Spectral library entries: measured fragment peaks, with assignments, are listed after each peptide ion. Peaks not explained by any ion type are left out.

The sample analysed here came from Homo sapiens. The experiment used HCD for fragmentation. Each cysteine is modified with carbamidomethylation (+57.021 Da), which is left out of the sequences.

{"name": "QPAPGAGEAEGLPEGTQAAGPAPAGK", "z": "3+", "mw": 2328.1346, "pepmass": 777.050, "mz": [199.109,204.134,226.118,227.102,275.172,284.123,297.158,372.224,385.171,434.202,483.218,505.240,513.229,540.315,562.267,584.267,597.335,617.315,617.814,626.319,668.372,739.410,762.348,867.464,947.421,965.431,968.523,1025.533,1060.505,1078.516,1251.634], "intensity": [124,261,148,300,99,212,97,999,158,241,217,224,225,323,134,169,755,212,244,877,645,474,84,148,186,562,106,307,319,796,687], "annotation": ["int PE-28","y2","b2","int PE","y3","int PEG","b3","y4","int PEGT","b5-17","int PGAGEA","b6-17","int PEGTQ","y6","b7-17","int PEGTQA","y7","y14-18^2","y14-18^2 iso1","y14^2","y8","y9","b9-17","y10","b11-18","b11","y11","y12","b12-18","b12","y14"]}
ID confidence: 99%

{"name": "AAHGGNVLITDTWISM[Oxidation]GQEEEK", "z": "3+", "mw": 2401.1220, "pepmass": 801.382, "mz": [102.055,110.072,129.102,130.086,147.113,159.092,201.123,215.140,217.082,258.145,260.138,276.156,288.134,300.118,318.129,360.693,387.189,417.235,467.759,477.197,533.741,534.238,566.789,575.796,607.295,659.827,692.388,719.321,720.385,833.461,866.355,889.392,953.388,1049.531,1066.472,1132.580,1150.590,1188.546,1252.556,1253.559], "intensity": [87,197,196,193,281,962,77,97,140,128,65,108,99,156,120,99,83,102,103,87,68,160,99,211,420,181,71,349,658,484,172,393,999,148,477,268,301,108,137,139], "annotation": ["imm E","imm H","y1-18","y1-17","y1","imm W","int IS","int IT","int TD","y2-18","int TW-28","y2","int TW","int TDT-18","int TDT","b8^2","y3-18","b9^2","b10^2","y8^2","y9^2","y4","b12-18^2","b12^2","b7","b13-18^2","a8","y6","b8","b9","y7","y8-64","y8","b11","y9","b12-18","b12","y10-64","y10","y10 iso1"]}
ID confidence: 99%

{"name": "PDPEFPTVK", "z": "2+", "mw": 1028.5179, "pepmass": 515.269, "mz": [102.056,120.082,129.103,130.087,147.114,171.113,185.093,195.077,199.109,201.124,213.088,227.104,246.183,342.131,374.173,409.228,426.272,444.284,572.277,573.339,591.353,671.345,702.383,720.397,817.450,932.478], "intensity": [126,87,258,173,259,48,803,74,160,159,676,224,97,59,150,642,69,497,53,219,386,88,82,185,999,212], "annotation": ["imm E","imm F","y1-18","y1-17","y1","int PT-28","a2","b2-18","int PT","int TV","b2","int PE","y2","int DPE","int PEF","y7^2","y4-18","y4","int PEFPT","y5-18","y5","int PEFPTV","y6-18","y6","y7","y8"]}
ID confidence: 99%

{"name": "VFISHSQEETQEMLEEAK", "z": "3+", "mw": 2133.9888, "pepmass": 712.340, "mz": [110.072,120.082,129.104,130.087,147.114,218.152,219.151,230.115,243.136,247.146,329.184,347.195,372.179,458.224,476.240,480.233,529.255,589.325,653.341,708.338,720.363,831.395,849.410,928.465,936.437,944.942,960.444,977.467,1057.498,1078.524,1158.549], "intensity": [237,999,434,77,267,370,938,267,76,517,100,219,100,91,343,125,73,388,622,112,642,113,782,320,99,141,135,309,474,376,137], "annotation": ["imm H","imm F","y1-18","y1-17","y1","y2","a2","int TQ","int LE","b2","y3-18","y3","int LEE","y4-18","y4","y8-18^2","b9^2","y5","b6-18","b12^2","y6","y7-18","y7","b8","y16-17^2","y16^2","y8-17","y8","b9","y9","b10"]}
ID confidence: 99%